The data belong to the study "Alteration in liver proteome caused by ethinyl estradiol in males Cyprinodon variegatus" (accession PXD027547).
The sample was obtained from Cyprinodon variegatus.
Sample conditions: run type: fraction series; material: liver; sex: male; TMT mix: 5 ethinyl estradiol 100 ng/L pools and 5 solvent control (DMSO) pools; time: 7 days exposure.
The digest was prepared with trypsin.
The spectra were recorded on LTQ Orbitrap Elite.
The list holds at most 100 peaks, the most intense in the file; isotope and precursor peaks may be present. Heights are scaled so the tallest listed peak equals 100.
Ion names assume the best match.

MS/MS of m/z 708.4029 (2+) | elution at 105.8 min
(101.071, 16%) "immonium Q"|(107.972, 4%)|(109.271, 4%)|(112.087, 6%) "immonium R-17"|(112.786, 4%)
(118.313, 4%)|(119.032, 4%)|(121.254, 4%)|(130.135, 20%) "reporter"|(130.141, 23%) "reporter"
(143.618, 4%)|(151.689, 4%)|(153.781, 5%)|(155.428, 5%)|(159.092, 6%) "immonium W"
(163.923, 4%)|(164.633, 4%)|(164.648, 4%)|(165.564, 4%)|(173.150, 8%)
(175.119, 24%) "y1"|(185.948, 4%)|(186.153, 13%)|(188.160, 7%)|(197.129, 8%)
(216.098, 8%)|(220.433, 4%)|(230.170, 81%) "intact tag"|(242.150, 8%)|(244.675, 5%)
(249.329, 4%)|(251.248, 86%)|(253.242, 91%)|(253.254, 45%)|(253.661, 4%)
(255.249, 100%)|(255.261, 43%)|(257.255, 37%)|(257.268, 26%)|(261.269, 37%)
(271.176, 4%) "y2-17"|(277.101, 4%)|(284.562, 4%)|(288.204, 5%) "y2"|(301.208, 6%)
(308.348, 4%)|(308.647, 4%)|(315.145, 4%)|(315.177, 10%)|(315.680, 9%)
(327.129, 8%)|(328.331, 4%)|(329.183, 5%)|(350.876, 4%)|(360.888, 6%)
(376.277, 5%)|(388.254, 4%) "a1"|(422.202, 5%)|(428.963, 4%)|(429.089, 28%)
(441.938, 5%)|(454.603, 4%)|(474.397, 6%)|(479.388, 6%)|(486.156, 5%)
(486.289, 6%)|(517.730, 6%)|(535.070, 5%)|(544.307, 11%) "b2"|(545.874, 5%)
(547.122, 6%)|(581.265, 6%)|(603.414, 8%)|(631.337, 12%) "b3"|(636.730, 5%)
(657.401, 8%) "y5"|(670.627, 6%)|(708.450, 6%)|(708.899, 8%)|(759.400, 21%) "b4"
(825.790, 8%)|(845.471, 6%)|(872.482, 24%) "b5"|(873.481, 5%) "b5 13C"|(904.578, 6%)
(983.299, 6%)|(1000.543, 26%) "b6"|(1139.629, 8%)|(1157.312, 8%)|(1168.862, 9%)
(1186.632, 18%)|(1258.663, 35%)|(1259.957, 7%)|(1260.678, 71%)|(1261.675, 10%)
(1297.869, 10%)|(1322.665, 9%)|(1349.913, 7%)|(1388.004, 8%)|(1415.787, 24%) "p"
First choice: (+229.16)-WQSQLQQLR
ID confidence: 90%
Calculated mass: 1414.7884 Da; Error: +2.0 ppm; Matched intensity: 24%; Backbone bonds with an ion: 7 of 8; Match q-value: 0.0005; From protein: Ubiquitin-like protein 7 (A0A3Q2GDT5); Taxon: Cyprinodon variegatus; Neutral mass: 1414.791 Da; Order taken from the database: W1-Q2